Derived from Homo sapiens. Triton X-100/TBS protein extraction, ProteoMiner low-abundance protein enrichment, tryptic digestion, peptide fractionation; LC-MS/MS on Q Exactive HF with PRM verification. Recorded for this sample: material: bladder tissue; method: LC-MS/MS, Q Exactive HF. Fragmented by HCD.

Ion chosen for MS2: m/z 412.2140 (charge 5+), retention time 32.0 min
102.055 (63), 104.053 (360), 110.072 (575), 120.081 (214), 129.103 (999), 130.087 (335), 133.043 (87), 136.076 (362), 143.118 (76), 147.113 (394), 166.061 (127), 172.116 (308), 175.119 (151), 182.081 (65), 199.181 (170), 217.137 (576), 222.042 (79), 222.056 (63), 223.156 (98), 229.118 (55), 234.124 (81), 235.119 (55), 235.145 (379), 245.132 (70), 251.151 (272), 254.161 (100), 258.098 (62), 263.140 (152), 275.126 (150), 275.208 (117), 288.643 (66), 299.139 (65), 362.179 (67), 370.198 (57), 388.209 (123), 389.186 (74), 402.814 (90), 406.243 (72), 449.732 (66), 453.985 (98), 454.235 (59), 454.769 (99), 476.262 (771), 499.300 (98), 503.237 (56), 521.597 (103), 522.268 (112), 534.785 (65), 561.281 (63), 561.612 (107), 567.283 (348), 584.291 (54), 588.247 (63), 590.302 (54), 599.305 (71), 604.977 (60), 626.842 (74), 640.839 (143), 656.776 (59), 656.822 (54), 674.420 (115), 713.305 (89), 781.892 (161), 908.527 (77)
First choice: MIIHHLDEC[Carbamidomethyl]PHSQALKK
P(correct): 99%
Modified residues: carbamidomethylation on C9
Formula: C89H145N27O25S2
Monoisotopic mass: 2056.0346 Da
Error: -0.5 ppm
Measured neutral mass: 2056.034 Da
Stretches of unproven order: M1-I2, H5-L6, S12-L15
Interpreted peaks:
y1-18 129.103
a2 217.137
imm(H) 110.072
y1 147.113
imm(M) 104.053
y14^3 567.283
y1-17 130.087
y13^2 781.892
internal IHH 388.209
y2 275.208
y6 674.420
y13^3 521.597
y8^2 454.769
imm(C(cam)) 133.043
y8 908.527
y7^2 406.243
y10^2 599.305
b2 245.132
y9^2 534.785
imm(E) 102.055
y15^3 604.977
internal HHLD 503.237
y10-18^2 590.302
y11^2 656.822